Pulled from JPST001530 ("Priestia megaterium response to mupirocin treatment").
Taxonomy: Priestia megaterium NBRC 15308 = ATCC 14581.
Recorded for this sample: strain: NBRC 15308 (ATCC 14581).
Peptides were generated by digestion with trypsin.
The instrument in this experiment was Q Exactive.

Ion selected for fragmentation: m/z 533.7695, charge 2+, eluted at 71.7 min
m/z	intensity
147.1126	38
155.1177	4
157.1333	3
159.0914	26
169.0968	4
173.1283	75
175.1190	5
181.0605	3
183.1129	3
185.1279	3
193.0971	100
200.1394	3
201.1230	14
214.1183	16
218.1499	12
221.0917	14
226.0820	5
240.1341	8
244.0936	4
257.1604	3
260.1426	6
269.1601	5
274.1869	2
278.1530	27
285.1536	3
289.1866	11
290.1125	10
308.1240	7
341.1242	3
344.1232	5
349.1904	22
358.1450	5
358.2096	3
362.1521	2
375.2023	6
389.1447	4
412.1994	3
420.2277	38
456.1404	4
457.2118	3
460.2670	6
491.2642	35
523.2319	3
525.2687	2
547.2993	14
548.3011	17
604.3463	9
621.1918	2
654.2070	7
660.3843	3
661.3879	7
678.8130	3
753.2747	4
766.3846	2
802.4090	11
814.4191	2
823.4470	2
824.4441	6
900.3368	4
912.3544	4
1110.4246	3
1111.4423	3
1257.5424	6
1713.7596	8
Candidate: ENYLSWVR
Confidence: probable, 90%
Calculated mass: 1065.5243 Da
Error: +0.1 ppm
Share of listed intensity explained: 11%
Bond coverage: 6 of 7
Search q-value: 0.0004
Protein's organism: Priestia megaterium
Observed mass: 1065.524 Da
Order not fixed by the main ion series: E1-N2
Labelled peaks: imm W 159.0914, y1 175.1190, b2-H2O 226.0820, b2 244.0936, y2-NH3 257.1604, y2 274.1869, b3-H2O 389.1447, y3 460.2670, y4 547.2993, y5 660.3843, y6 823.4470